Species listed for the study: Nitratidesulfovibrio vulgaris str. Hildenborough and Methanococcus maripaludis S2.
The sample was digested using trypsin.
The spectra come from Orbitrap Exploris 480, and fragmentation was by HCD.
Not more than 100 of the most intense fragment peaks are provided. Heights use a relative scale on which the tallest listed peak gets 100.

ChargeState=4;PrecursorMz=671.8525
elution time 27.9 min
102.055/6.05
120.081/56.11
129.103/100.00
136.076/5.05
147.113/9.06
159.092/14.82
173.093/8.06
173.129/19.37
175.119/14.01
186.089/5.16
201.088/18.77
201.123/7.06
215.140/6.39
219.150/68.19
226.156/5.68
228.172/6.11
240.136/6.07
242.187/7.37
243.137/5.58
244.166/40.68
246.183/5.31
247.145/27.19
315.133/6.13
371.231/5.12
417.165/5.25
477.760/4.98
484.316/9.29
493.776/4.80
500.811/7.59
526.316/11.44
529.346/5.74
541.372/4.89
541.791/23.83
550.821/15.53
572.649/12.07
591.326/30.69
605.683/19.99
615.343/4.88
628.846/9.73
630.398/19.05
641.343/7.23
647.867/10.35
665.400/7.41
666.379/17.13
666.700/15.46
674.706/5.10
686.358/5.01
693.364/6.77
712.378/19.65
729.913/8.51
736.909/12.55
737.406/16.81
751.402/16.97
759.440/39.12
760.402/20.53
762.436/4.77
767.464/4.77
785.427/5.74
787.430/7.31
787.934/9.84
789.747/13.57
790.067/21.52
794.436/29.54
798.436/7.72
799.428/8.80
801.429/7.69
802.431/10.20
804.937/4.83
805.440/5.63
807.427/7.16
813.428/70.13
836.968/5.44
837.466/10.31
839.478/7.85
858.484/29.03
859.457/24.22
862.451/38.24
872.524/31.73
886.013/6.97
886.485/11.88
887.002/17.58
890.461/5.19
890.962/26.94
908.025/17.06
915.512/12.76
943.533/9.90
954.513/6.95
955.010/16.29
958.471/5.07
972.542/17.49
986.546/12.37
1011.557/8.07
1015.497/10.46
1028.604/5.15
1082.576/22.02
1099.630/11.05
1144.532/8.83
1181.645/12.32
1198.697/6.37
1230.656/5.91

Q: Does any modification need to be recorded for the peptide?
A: The answer is no.

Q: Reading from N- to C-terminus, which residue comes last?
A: Arginine, written R.

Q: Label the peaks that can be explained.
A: imm E = 102.06 | imm F = 120.08 | imm W = 159.09 | y1 = 175.12 | a2 = 219.15 | b2 = 247.15 | int(ELK) = 371.23 | int(ADTE) = 417.17 | y8(2+) = 477.76 | y4 = 526.32 | y10(2+) = 541.79 | y11(2+) = 591.33 | y5 = 641.34 | y12(2+) = 647.87 | y19(3+) = 674.71 | y6 = 712.38 | y21(3+) = 751.40 | y22(3+) = 789.75 | y15(2+) = 804.94 | y15(2+) iso1 = 805.44 | y23(3+) = 813.43 | y16(2+) = 862.45 | y17(2+) = 890.96 | y8 = 954.51 | y18(2+) = 955.01 | y19(2+) = 1011.56 | y10 = 1082.58 | y11 = 1181.65

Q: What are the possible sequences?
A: VFADTELKGDAGWIVGANKADTHLR, 99%
Apparently also in the isolation window: AEVKEELSEKIETLQLR/3 at m/z 672.38, with b2 = 201.09 | y4 = 529.35 | y5 = 630.40 | y6 = 759.44 | b7 = 799.43 | y7 = 872.52 | b9 = 1015.50